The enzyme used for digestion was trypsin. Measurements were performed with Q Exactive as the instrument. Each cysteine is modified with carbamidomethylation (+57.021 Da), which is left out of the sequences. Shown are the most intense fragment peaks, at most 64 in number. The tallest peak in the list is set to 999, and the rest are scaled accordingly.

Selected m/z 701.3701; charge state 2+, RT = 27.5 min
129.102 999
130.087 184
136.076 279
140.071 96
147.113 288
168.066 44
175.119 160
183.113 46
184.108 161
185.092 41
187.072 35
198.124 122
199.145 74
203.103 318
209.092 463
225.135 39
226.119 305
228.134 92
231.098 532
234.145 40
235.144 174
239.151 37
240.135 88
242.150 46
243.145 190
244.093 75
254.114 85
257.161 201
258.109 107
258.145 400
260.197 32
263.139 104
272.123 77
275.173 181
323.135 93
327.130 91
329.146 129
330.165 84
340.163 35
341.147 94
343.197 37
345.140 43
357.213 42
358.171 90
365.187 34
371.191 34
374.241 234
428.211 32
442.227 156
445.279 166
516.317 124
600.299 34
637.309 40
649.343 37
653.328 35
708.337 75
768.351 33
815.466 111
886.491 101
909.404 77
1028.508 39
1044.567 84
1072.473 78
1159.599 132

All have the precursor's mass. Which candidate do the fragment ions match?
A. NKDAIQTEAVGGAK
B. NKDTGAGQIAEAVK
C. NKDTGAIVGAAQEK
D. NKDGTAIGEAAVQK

It is D, NKDGTAIGEAAVQK.

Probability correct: 99%
Annotation:
147.113	y1
275.173	y2
374.241	y3
445.279	y4
516.317	y5
815.466	y8
886.491	y9
1044.567	y11
1159.599	y12
243.145	b2
358.171	b3
1028.508	b11
129.102	y1-H2O
130.087	y1-NH3
257.161	y2-H2O
258.145	y2-NH3
357.213	y3-NH3
225.135	b2-H2O
226.119	b2-NH3
340.163	b3-H2O
341.147	b3-NH3
242.150	int. AIG
254.114	int. EAA-H2O
258.109	int. GEA
272.123	int. EAA
329.146	int. GEAA
343.197	int. GTAI
345.140	int. DGTA
371.191	int. AIGE